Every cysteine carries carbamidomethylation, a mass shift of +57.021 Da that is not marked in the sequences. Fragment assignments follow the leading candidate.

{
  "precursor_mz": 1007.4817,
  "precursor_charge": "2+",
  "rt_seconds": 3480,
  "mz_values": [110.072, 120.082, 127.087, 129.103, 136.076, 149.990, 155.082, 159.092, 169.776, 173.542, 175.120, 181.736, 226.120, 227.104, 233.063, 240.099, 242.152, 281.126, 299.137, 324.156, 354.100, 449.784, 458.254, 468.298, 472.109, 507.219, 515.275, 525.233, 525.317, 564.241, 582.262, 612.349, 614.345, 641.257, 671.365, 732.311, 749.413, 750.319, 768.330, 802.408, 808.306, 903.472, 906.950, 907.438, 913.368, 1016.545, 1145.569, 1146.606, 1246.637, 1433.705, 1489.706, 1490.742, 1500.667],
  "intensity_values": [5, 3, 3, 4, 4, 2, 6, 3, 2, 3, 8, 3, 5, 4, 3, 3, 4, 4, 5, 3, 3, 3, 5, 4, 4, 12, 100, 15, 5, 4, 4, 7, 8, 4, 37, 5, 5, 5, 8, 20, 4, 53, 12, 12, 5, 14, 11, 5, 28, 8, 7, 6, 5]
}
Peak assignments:
- y1, 175.120
- y3, 458.254
- y4, 515.275
- y5, 614.345
- y6, 671.365
- y7, 802.408
- y9, 1016.545
- y10, 1145.569
- y11, 1246.637
- y16(2+), 906.950
- b4, 299.137
- b6, 525.233
- b7, 582.262
- b8, 768.330
- b4-H2O, 281.126
- b6-H2O, 507.219
- b7-H2O, 564.241
- b8-H2O, 750.319
- int. GP-CO, 127.087
- int. GP, 155.082
- int. PE, 227.104
- int. PPE, 324.156
- imm W, 159.092
Ranked matches:
1) GSGPPEGWTELTMGVGPWR, 99%
Modifications: none
Molecular formula: C90H132N24O27S
Monoisotopic mass: 2012.9414 Da
Mass error: +3.7 ppm
Bond coverage: 13 of 18
From protein: FK506-binding protein-like (FKBPL, Q9UIM3)
Protein positions: 134-152
Species: Homo sapiens
Measured neutral mass: 2012.949 Da

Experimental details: organism=Homo sapiens. Fragmentation method: HCD.